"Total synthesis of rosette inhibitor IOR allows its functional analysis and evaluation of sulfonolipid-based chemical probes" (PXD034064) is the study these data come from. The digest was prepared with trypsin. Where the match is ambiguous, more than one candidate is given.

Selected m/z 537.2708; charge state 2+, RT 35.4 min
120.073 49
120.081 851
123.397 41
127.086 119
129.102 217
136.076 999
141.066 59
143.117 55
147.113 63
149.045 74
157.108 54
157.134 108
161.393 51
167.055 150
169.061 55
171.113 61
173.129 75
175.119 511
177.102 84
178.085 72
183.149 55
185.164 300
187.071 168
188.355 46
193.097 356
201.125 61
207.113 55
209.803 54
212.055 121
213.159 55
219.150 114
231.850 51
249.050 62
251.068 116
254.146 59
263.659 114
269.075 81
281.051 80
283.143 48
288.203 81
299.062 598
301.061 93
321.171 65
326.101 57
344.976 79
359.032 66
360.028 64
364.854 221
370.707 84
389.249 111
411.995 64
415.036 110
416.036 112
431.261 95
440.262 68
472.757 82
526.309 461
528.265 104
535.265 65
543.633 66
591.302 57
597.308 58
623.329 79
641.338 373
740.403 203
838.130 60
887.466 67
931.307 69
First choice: EGFVDHTLR
Est. probability: 0.99
Other candidates: -
Molecular formula: C47H72N14O15; Calculated mass: 1072.5302 Da; Source protein: Transcription-repair-coupling factor (mfd, A0A918PRY5); Observed mass: 1072.527 Da; Order not fixed by the main ion series: none
Ions assigned:
| m/z | ion |
|---|---|
| 120.081 | Imm-F |
| 157.108 | y1-H2O |
| 169.061 | b2-H2O |
| 175.119 | y1 |
| 187.071 | b2 |
| 263.659 | y4++ |
| 288.203 | y2 |
| 321.171 | y5++ |
| 370.707 | y6++ |
| 389.249 | y3 |
| 472.757 | y8++ |
| 526.309 | y4 |
| 528.265 | prec-H2O++ |
| 623.329 | y5-H2O |
| 641.338 | y5 |
| 740.403 | y6 |
| 887.466 | y7 |